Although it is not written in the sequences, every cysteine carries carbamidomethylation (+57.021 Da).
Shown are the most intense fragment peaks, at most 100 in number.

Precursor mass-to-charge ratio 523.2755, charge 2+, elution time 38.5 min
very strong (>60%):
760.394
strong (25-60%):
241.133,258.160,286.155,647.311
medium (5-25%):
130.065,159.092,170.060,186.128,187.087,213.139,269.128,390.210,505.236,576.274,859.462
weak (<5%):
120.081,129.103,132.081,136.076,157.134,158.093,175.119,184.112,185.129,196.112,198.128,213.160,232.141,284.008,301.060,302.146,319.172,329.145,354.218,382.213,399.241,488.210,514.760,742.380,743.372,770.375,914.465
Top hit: WVLAADASGR (99%)
Modifications: none | Formula: C46H72N14O14 | Mass error: +1.2 ppm | Bond coverage: 9 of 9 | Protein match: Desert hedgehog protein (DHH, O43323) | Neutral mass: 1044.536 Da
Identified fragments: 157.134 [internal LA-28]; 158.093 [y1-17]; 159.092 [W immonium]; 175.119 [y1]; 185.129 [internal LA]; 213.160 [internal VL]; 232.141 [y2]; 258.160 [a2]; 286.155 [b2]; 302.146 [y3-17]; 319.172 [y3]; 329.145 [internal AADA]; 390.210 [y4]; 399.241 [b3]; 488.210 [y5-17]; 505.236 [y5]; 514.760 [precursor-17^2]; 576.274 [y6]; 647.311 [y7]; 742.380 [y8-18]; 743.372 [y8-17]; 760.394 [y8]; 859.462 [y9]

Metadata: Sample organism: Homo sapiens. For these spectra the fragmentation method was HCD.